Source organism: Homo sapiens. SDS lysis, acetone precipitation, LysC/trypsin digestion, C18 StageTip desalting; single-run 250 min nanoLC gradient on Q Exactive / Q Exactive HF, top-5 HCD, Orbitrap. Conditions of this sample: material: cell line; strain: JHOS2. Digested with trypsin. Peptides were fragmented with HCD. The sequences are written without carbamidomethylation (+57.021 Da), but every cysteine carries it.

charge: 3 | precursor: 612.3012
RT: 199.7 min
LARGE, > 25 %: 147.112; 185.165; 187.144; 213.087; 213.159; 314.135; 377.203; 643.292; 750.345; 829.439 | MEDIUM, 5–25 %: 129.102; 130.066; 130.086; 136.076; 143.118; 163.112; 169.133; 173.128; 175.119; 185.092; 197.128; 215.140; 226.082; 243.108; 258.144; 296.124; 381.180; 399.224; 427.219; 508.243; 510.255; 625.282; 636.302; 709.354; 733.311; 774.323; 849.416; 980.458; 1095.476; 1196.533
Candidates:
  VIPDTLTDMVNQMTEK (confidence 99%)
Modified residues: none; Chemical formula: C77H131N19O28S2; Calculated monoisotopic mass: 1833.8852 Da; Precursor mass error: -1.9 ppm; Cleavages seen: 10 of 15; Source protein: Ceramide glucosyltransferase (UGCG, Q16739); Protein positions: 149-164; Species: Homo sapiens; Order not fixed by the main ion series: V1-I2, P3-L6, T14-E15
Fragment matches: 129.10 (y1-H2O), 130.07 (y2-NH3²⁺), 130.09 (y1-NH3), 147.11 (y1), 185.09 (internal PD-CO), 185.17 (a2), 187.14 (internal TL-CO), 197.13 (internal TL-H2O), 213.09 (internal PD), 213.16 (b2), 215.14 (internal TL), 243.11 (internal NQ), 258.14 (y2-H2O), 296.12 (internal PDT-H2O), 314.14 (internal PDT), 377.20 (y3), 427.22 (internal IPDT), 508.24 (y4), 636.30 (y5), 643.29 (internal PDTLTD), 733.31 (y6-NH3), 750.35 (y6), 849.42 (y7), 980.46 (y8), 1095.48 (y9), 1196.53 (y10)